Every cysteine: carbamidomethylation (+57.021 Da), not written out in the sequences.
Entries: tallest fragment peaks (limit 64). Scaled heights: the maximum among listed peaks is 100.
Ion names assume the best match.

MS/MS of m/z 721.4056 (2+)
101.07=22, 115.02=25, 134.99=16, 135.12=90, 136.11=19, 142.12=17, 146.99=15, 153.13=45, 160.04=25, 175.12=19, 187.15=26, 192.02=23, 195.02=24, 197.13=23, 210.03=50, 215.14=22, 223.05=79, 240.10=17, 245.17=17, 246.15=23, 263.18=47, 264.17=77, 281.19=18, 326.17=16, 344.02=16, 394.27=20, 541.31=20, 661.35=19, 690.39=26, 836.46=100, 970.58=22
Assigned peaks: y1 at 153.13, y2 at 281.19, y3 at 394.27, y7 at 836.46, y8 at 970.58, b2 at 215.14, y1-H2O at 135.12, y1-NH3 at 136.11, y2-H2O at 263.18, y2-NH3 at 264.17, y9-NH3++ at 541.31, b2-H2O at 197.13, b3-H2O at 326.17, a2 at 187.15, imm Q at 101.07
Best match: LTEQK[+6.0201]GEQQIQK[+6.0201]
Estimated probability: 0.99
Molecular formula: C48[13C]12H104N18O22
Calculated mass: 1440.7975 Da
Precursor error: -0.6 ppm
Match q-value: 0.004
Residues the ladder does not order: L1-T2, E3-Q4, G6-Q9

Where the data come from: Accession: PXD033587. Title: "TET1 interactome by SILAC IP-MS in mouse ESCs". Sample source (organism): Mus musculus. FLAG immunoprecipitation, SDS elution, SDS-PAGE with 5-7 gel slices per lane, trypsin digestion; nano reverse-phase C18 LC, LTQ-Orbitrap Velos with CID; SILAC light versus heavy (Lys6 or Lys8/Arg10) label swap. Enzyme used for proteolysis: trypsin. Fragmentation was carried out by HCD, with LTQ Orbitrap Velos as the instrument.